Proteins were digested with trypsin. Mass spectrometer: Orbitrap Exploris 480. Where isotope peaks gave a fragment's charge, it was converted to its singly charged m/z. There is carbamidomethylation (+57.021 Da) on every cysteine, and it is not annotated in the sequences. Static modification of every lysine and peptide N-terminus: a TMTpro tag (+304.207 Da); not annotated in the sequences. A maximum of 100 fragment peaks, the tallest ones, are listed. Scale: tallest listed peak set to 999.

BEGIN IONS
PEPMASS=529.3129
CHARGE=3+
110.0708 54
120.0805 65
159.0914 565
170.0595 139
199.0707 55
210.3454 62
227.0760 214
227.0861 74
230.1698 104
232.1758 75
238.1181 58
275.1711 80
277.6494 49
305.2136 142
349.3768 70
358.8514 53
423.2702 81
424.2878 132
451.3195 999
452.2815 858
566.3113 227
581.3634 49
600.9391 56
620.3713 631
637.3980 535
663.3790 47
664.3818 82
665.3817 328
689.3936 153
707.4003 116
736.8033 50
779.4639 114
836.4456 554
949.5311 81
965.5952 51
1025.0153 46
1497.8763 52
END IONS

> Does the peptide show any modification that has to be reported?
The answer is no.

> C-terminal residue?
That is lysine (K).

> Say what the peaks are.
451.3195 → y1
637.3980 → y2
452.2815 → b1
620.3713 → b3
707.4003 → b4
836.4456 → b5
949.5311 → b6
689.3936 → b4-H2O
424.2878 → a1
120.0805 → imm F
159.0914 → imm W
305.2136 → intact tag

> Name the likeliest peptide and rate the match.
FPASELWK - very high

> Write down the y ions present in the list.
y1 and y2.

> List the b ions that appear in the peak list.
b1, b3, b4, b5 and b6.